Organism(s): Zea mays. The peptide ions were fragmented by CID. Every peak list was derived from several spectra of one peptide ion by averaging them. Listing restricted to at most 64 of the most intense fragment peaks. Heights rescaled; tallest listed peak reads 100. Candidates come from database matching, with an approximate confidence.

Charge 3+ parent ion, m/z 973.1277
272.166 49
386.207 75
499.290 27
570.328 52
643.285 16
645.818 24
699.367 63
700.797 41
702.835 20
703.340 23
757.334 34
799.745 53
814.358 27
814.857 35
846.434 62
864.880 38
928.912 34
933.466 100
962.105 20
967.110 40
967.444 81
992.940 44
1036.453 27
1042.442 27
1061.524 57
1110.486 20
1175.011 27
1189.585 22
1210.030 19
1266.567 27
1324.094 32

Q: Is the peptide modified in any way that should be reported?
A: Yes, the peptide carries carbamidomethylation on C7.

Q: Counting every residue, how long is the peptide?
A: Number of residues: 26.

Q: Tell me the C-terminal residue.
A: Arginine [R].

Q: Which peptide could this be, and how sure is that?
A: {"SHPGFGC(cam)WLSGVDINTQQSFEALNPR": "99%"}

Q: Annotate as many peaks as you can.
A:
272.166 → y2
386.207 → y3
499.290 → y4
570.328 → y5
643.285 → b12^2+
645.818 → y11^2+
699.367 → y6
700.797 → b13^2+
702.835 → y12^2+
703.340 → y12^2+ isotope
757.334 → b14^2+
814.358 → b15^2+
814.857 → b15^2+ isotope
846.434 → y7
864.880 → b16^2+
928.912 → b17^2+
933.466 → y8
967.110 → precursor-H2O^3+
967.444 → precursor-NH3^3+
992.940 → b18^2+
1036.453 → b19^2+
1042.442 → b9
1061.524 → y9
1189.585 → y10
1210.030 → b22^2+
1266.567 → b23^2+